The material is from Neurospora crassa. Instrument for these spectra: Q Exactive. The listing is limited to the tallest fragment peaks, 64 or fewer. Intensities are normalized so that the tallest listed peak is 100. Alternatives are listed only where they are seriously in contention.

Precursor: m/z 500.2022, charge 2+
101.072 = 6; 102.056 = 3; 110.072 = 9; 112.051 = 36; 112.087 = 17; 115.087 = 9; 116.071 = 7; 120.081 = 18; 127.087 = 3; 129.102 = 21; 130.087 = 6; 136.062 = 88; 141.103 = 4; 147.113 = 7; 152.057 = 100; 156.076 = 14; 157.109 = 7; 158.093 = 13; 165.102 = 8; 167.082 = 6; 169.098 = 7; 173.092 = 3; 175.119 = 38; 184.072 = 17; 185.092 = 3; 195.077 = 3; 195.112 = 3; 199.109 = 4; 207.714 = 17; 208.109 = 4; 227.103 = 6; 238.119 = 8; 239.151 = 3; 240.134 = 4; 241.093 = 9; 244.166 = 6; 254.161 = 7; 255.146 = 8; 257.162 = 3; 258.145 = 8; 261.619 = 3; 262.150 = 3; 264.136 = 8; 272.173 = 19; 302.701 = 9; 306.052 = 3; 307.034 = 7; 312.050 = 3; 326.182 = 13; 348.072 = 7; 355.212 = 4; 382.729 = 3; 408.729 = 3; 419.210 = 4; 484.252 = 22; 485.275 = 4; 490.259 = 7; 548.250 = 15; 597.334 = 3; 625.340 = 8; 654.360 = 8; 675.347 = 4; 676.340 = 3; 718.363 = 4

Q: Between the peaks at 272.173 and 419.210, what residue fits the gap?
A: A gap of 147.037 fits methionine (M) with oxidation, residue mass 147.035.

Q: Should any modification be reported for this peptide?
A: Yes, namely phosphorylation on S2 and oxidation on M7.

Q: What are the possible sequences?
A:
#1 GS(ph)GGIEM(ox)PR	high

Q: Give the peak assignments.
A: 175.119 (y(1)); 484.252 (y(4)-CH4SO); 272.173 (y(2)); 184.072 (b(3)-H3PO4); 112.087 (imm R-NH3); 548.250 (y(4)); 158.093 (y(1)-NH3); 241.093 (b(4)-H3PO4); 255.146 (y(2)-NH3); 654.360 (y(6)-CH4SO); 157.109 (y(1)-H2O); 254.161 (y(2)-H2O); 355.212 (y(3)-CH4SO); 718.363 (y(6)); 419.210 (y(3)); 597.334 (y(5)-CH4SO); 102.056 (imm E)

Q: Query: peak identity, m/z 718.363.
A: Assignment for m/z 718.363: y(6), i.e. the last 6 residues (GIEMPR), charge 1+.

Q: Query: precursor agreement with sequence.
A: That is an error of +0.6 ppm, since the calculated m/z is 500.2019.

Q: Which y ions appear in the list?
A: y1, y2, y3, y4 and y6.